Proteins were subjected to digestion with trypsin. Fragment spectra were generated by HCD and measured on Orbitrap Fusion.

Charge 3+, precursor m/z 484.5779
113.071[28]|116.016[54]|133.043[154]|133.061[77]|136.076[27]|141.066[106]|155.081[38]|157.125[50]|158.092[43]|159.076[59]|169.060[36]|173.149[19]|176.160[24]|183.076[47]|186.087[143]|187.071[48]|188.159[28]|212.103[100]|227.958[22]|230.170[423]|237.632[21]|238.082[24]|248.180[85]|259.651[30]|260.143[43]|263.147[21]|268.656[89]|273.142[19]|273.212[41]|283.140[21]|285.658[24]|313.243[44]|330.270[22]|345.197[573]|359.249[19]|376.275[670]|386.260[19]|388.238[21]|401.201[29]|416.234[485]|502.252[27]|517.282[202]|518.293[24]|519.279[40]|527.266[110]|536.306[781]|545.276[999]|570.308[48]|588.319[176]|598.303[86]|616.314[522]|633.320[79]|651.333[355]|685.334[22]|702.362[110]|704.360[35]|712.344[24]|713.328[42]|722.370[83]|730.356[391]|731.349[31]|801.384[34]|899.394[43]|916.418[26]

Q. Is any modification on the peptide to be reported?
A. Yes, the peptide bears a TMT 6/10/11-plex tag on the N-terminus, deamidation on N1, carbamidomethylation on C8 and a TMT 6/10/11-plex tag on K9.

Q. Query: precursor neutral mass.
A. 1450.712 Da, found by subtracting 1.00728 from the m/z and multiplying the difference by 3.

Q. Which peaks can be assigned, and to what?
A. 376.275 (y1); 536.306 (y2); 268.656 (y2²⁺); 651.333 (y3); 722.370 (y4); 345.197 (b1); 416.234 (b2); 545.276 (b3); 616.314 (b4); 730.356 (b5); 916.418 (b7); 359.249 (y1-NH3); 518.293 (y2-H2O); 519.279 (y2-NH3); 260.143 (y2-NH3²⁺); 633.320 (y3-H2O); 704.360 (y4-H2O); 527.266 (b3-H2O); 598.303 (b4-H2O); 712.344 (b5-H2O); 713.328 (b5-NH3); 899.394 (b7-NH3); 388.238 (a2); 517.282 (a3); 588.319 (a4); 702.362 (a5); 158.092 (int AN-CO); 159.076 (int AD-CO); 186.087 (int AN); 187.071 (int AD); 133.043 (imm. C(cam)); 230.170 (tag ion)

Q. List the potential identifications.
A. [TMT6plex]-N[Deamidated]AEANADC[Carbamidomethyl]K[TMT6plex]
Probability correct: 99%

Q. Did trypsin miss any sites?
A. Count: 0.

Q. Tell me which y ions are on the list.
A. y1, y2, y3 and y4.